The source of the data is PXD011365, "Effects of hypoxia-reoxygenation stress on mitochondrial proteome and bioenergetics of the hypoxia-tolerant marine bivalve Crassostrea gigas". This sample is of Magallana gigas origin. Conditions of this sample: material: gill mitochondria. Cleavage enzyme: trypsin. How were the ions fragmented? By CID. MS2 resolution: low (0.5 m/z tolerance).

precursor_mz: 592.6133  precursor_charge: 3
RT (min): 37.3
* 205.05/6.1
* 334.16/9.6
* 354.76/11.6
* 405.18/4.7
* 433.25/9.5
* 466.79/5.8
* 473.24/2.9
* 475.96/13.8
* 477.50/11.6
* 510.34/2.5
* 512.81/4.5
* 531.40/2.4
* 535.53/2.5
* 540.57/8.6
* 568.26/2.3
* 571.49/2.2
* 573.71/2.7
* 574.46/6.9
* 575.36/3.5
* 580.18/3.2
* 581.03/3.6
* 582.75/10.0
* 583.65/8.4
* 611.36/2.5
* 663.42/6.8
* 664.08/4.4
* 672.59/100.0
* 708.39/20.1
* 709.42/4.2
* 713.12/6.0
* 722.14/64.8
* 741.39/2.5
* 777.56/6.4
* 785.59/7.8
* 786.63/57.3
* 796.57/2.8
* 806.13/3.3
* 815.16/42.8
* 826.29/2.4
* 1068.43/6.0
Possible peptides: {"FGEVYTEGGKPTGYDR": 0.99}
Mods: none | Molecular formula: C79H114N20O27 | Calculated mass: 1774.8162 Da | Error: +1.0 ppm | Explained intensity: 82% | Bond coverage: 9 of 15 | Order not shown by the fragments: Y5-T6, G8-K10, G13-R16
Fragment ions:
b2 205.05
b3 334.16
y6²⁺ or y10-H2O³⁺ 354.76
a4 405.18
b4 433.25
y9-H2O²⁺ 466.79
y9²⁺ 475.96
y4 510.34
y10-H2O²⁺ 531.40
y10²⁺ 540.57
a5 568.26
b11-H2O²⁺ 574.46
y5 611.36
y12-H2O²⁺ 663.42
y12²⁺ 672.59
y6 708.39
y6 13C 709.42
y13²⁺ 722.14
y14²⁺ 786.63
y15²⁺ 815.16
b7 826.29
b10 1068.43